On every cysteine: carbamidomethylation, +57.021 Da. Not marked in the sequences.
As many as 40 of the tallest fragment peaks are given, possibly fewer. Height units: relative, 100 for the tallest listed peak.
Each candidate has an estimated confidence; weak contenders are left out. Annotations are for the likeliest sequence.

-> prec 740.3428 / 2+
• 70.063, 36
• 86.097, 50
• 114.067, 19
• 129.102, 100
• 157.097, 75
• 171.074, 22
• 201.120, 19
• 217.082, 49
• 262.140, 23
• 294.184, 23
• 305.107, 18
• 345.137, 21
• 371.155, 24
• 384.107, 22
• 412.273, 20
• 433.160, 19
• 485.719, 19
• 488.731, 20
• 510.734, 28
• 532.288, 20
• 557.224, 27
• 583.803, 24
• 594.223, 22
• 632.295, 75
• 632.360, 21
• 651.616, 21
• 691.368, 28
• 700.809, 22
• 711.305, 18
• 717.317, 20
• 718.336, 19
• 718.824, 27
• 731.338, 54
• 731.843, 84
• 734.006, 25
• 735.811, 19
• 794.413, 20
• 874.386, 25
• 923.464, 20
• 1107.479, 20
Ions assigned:
* 294.18 = y2
* 532.29 = y4
* 794.41 = y6
* 923.46 = y7
* 632.30 = y11²⁺
* 217.08 = b2
* 371.16 = b4
* 557.22 = b6
* 129.10 = y1-H2O
* 510.73 = y8-H2O²⁺
* 731.34 = p-H2O²⁺
* 70.06 = imm(P)
* 731.84 = p-H2O²⁺ 13C
Candidate sequences:
  TDGPADEYVTHFK, very high
Modifications: none | Monoisotopic mass: 1478.6678 Da | Precursor error: +2.2 ppm | Share of listed intensity explained: 46% | Bond coverage: 6 of 12 | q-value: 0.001 | Taxon: Haloferax mediterranei | Precursor neutral mass: 1478.671 Da | Residues whose order the peaks leave open: T1-D2, G3-P4, A5-D6, Y8-V9, T10-H11, F12-K13

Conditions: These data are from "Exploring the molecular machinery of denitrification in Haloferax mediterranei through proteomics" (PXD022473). Sampled organism(s): Haloferax mediterranei ATCC 33500. Conditions of this sample: strain: R-4 (ATCC 33500); material: membrane fraction (detergent micelles); genotype: wild type; treatment: anaerobic with 50 mM nitrate (denitrifying); time: 6 days anaerobic incubation; medium: 20% salt water with 0.5% yeast extract; extract: Triton X-100 solubilised membrane proteins; method: reversed-phase peptide LC, positive ESI QTOF, Auto MS/MS. Proteins were digested with trypsin. Fragmented by CID.